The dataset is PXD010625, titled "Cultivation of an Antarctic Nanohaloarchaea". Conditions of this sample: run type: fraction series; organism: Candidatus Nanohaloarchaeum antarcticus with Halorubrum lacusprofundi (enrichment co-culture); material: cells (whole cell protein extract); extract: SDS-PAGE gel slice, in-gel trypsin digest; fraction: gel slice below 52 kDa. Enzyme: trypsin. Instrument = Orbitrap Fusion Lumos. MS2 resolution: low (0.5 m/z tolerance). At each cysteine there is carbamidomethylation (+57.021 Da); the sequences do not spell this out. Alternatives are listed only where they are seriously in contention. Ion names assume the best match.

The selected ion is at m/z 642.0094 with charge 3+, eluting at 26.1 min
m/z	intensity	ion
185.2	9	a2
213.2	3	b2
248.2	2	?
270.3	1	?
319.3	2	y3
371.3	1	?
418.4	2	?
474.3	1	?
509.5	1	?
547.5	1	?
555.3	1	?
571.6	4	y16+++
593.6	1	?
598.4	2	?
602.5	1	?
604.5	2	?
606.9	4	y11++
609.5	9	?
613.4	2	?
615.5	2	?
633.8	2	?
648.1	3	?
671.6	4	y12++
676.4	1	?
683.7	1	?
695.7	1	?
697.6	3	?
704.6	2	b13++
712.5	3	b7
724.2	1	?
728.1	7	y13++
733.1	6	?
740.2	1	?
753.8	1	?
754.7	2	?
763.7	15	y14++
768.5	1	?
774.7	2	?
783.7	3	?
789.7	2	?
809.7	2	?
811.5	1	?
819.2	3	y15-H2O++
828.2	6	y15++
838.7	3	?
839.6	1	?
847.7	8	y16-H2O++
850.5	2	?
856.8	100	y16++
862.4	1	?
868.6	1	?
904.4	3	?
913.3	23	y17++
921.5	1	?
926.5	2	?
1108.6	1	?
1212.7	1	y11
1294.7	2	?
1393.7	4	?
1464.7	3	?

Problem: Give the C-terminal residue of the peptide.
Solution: K, that is, lysine.

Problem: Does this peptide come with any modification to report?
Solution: No.

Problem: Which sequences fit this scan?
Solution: VLGEALEGHREESVVATK
Est. probability: 99%
Close rivals: n/a